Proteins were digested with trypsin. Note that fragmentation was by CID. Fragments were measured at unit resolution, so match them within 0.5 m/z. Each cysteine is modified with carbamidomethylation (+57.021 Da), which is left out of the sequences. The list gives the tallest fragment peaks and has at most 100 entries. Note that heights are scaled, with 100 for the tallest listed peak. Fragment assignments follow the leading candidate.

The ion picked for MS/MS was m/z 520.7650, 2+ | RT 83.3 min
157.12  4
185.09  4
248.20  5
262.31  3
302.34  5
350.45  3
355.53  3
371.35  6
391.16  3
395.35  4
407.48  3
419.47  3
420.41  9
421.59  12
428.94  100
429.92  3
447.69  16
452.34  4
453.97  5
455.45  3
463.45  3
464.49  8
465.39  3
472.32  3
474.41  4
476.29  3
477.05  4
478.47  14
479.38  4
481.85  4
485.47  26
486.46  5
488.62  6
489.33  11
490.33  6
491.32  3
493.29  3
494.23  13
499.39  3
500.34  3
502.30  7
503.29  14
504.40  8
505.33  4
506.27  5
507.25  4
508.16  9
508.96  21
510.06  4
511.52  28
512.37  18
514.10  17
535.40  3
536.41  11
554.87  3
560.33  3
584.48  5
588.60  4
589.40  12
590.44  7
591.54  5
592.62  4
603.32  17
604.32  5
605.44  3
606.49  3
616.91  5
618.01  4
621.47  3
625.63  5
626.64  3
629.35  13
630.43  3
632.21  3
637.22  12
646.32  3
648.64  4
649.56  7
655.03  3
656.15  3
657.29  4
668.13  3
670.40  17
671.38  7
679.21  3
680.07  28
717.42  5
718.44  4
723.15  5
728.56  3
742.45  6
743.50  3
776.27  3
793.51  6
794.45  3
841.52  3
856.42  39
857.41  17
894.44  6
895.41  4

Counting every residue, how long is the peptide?
A total of 8 residues.

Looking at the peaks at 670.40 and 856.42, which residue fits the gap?
The two peaks differ by 186.02; this matches tryptophan (W), residue mass 186.08.

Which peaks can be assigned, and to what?
157.12: a_2
185.09: b_2
248.20: y_2
371.35: b_3
395.35: y_3
428.94: y_6^2
485.47: y_7^2
629.35: b_5-NH3
630.43: b_5-NH3+i
646.32: b_5
670.40: y_5
671.38: y_5+i
793.51: b_6
794.45: b_6+i
856.42: y_6
857.41: y_6+i
894.44: b_7
895.41: b_7+i

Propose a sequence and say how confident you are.
ALWM(ox)QFTK [0.99]

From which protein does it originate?
DUF1772 domain-containing protein (A0A8W8HSE0), residues 40 to 47.

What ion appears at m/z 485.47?
The peak at m/z 485.47 belongs to y_7^2, i.e. the last 7 residues (LWMQFTK), charge 2+.

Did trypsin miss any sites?
It has none.